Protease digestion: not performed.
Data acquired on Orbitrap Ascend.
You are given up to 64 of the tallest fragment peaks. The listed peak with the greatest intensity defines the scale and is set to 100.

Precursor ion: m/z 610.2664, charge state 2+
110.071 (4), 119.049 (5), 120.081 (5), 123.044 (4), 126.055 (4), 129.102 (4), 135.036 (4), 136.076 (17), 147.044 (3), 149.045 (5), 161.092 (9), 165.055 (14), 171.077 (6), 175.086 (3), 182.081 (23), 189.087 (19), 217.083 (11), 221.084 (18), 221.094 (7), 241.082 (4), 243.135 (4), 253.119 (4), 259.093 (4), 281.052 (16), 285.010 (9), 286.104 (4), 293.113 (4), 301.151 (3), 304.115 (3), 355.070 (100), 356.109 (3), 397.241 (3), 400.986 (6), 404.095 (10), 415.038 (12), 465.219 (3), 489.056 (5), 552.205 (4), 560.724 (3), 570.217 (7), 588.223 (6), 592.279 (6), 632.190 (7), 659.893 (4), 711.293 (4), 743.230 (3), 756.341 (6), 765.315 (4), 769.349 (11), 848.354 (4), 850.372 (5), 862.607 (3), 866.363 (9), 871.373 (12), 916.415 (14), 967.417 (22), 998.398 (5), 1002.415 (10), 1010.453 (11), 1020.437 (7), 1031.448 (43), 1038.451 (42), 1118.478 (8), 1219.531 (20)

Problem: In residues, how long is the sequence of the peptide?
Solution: A total of 11 residues.

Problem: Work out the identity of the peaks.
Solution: 182.081 [y1 +Y], 253.119 [y2 +A], 769.349 [y7], 916.415 [y8 +F], 1031.448 [y9 +D], 1118.478 [y10 +S], 189.087 [b2 +TS], 304.115 [b3 +D], 866.363 [b8], 967.417 [b9 +T], 1038.451 [b10 +A], 171.077 [b2-H2O], 286.104 [b3-H2O], 848.354 [b8-H2O], 1020.437 [b10-H2O], 161.092 [a2], 1010.453 [a10], 1219.531 [parent], 120.081 [immonium F], 136.076 [immonium Y]

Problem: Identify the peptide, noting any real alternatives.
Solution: TSDFSRGDTAY
ID confidence: confident
Also possible: none close

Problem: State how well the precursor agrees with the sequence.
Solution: Calculated m/z 610.2649 implies an error of +2.4 ppm.

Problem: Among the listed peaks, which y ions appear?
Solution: y1, y2, y7, y8, y9 and y10.